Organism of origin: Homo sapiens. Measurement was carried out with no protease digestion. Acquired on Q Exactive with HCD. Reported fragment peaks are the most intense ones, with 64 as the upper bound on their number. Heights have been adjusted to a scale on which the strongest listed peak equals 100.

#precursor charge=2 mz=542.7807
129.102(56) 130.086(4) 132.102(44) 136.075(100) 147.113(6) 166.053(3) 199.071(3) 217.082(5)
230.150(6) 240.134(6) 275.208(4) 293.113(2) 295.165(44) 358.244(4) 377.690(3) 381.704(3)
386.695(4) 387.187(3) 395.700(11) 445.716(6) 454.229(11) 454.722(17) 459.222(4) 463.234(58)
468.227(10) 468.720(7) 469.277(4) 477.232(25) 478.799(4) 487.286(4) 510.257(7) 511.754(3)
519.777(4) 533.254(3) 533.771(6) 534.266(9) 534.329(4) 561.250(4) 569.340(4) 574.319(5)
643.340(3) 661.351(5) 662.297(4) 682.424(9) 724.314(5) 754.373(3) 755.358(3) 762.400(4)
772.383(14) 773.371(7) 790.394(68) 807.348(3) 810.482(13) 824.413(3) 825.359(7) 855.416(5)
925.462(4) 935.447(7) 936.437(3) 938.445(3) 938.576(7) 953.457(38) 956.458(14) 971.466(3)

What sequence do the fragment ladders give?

Precursor at m/z 542.7807 and 2+, hence neutral mass 1083.547 Da.

y series, read from the C-terminus, starting from water plus a proton (19.018):
y1 132.102: +113.084 = L/I
y2 295.165: +163.063 = Y
y 855.416: +560.251 = an open gap
y 956.458: +101.042 = T
MH+ exceeds the last y ion by 128.10, corresponding to K

We read the b series from the N-terminus, starting from a proton (1.007):
b2 230.150: +229.143 = possibly K + T
b3 358.244: +128.094 = K
b4 487.286: +129.042 = E
b5 574.319: +87.033 = S
b6 661.351: +87.032 = S
b7 790.394: +129.043 = E
b8 953.457: +163.063 = Y
Delta mass, final b ion to full peptide (MH+ minus water): 113.09 = L/I

The match is the peptide KTKESSEYL. Its calculated mass is 1083.545 Da. The steps do not tell L from I, so the letters chosen there are not shown by the ladders.

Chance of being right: 99%
Annotated peaks: 132.102: y1, 136.075: Y immonium, 199.071: int. ES-H2O, 217.082: int. ES, 230.150: b2, 293.113: int. EY, 295.165: y2, 358.244: b3, 386.695: b7-H2O²⁺, 387.187: b7-NH3²⁺, 395.700: b7²⁺, 468.227: b8-H2O²⁺, 468.720: b8-NH3²⁺, 469.277: b4-H2O, 477.232: b8²⁺, 487.286: b4, 533.771: parent-H2O²⁺, 534.266: parent-NH3²⁺, 574.319: b5, 643.340: b6-H2O, 661.351: b6, 762.400: a7, 772.383: b7-H2O, 773.371: b7-NH3, 790.394: b7, 855.416: y7, 925.462: a8, 935.447: b8-H2O, 936.437: b8-NH3, 938.445: y8-H2O, 953.457: b8, 956.458: y8